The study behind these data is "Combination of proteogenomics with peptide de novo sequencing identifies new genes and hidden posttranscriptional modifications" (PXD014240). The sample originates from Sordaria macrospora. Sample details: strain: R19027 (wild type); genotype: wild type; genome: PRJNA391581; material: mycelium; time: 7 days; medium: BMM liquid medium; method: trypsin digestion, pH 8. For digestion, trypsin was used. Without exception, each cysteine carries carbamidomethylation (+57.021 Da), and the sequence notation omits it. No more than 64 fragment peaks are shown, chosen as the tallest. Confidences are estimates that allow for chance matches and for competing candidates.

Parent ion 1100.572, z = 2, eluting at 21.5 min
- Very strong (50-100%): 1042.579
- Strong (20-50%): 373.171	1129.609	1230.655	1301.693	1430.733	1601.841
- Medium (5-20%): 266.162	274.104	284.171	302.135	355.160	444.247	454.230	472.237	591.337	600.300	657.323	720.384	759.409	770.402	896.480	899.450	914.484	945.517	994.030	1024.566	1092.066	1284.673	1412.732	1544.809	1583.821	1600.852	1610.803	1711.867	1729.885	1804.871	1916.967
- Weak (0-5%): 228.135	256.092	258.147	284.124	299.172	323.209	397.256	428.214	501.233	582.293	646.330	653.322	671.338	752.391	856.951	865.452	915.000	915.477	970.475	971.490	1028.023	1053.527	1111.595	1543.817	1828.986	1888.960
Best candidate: VDSAVQGLEATSPPKEGHIHK, high, 99%
Formula: C95H154N28O32
Share of listed intensity explained: 80%
Bond coverage: 15 of 20
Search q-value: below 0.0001
From protein: Uncharacterized protein (SMACR_00711, A0A8S8ZSX0)
Taxon: Sordaria macrospora
Observed mass: 2199.129 Da
Stretches of unproven order: V1-S3, P14-K15, G17-H18, H20-K21
Assigned peaks: y9 at 1042.579, y10 at 1129.609, y12 at 1301.693, b4 at 373.171, y13 at 1430.733, y11 at 1230.655, y16-NH3 at 1711.867, y2 at 284.171, b4-H2O at 355.160, b19 at 1916.967, y15 at 1600.852, y5 at 591.337, y8 at 945.517, b5 at 472.237, precursor-NH3 2+ at 1092.066, y9-H2O at 1024.566, y2-H2O at 266.162, b6 at 600.300, y15-NH3 at 1583.821, y13-H2O at 1412.732, y6 at 720.384, b9 at 899.450, a5 at 444.247, b7 at 657.323, y12-NH3 at 1284.673, b8 at 770.402, b5-H2O at 454.230, y17 2+ at 914.484, DSA internal at 274.104, b3 at 302.135, b3-H2O at 284.124, y3 at 397.256, y14 at 1543.817, VQ internal at 228.135, KE internal at 258.147, AVQ internal at 299.172, b6-H2O at 582.293, PPK internal at 323.209, QGLE internal at 428.214, b10 at 970.475, b8-H2O at 752.391, PPKEGH internal at 646.330, y10-H2O at 1111.595, b11-H2O at 1053.527, DSA-H2O internal at 256.092